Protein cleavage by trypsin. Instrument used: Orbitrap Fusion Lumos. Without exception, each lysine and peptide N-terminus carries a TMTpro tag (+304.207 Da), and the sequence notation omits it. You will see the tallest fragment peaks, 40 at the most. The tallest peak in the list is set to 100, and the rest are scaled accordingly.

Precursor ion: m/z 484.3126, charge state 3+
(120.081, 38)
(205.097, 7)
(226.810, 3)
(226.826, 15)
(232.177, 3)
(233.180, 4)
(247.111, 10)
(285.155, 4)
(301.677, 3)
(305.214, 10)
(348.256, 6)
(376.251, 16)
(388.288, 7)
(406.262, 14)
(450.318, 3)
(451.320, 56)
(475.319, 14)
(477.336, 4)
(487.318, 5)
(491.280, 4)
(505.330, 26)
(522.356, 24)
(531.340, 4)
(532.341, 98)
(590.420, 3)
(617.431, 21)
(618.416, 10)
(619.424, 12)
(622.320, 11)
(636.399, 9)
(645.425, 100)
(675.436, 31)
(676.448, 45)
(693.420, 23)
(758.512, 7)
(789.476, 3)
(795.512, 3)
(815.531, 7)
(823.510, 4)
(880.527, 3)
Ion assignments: internal LGN (285.16); cleaved tag (305.21); a1 (348.26); b1 (376.25); y1 (451.32); b2 (475.32); y2-NH3 (505.33); y2 (522.36); b3 (532.34); a4 (617.43); y3 (636.40); b4 (645.43); y4 (693.42); b5 (758.51); y5-NH3 (789.48); b6 (815.53)
Peptide candidates:
1. AVGLLGNAK 0.99
Modified residues: only the fixed ones; Theoretical neutral mass: 1449.9164 Da; Error: -0.3 ppm; Intensity explained: 64%; Bond coverage: 8 of 8; Precursor neutral mass: 1449.916 Da; Residues the ladder does not order: none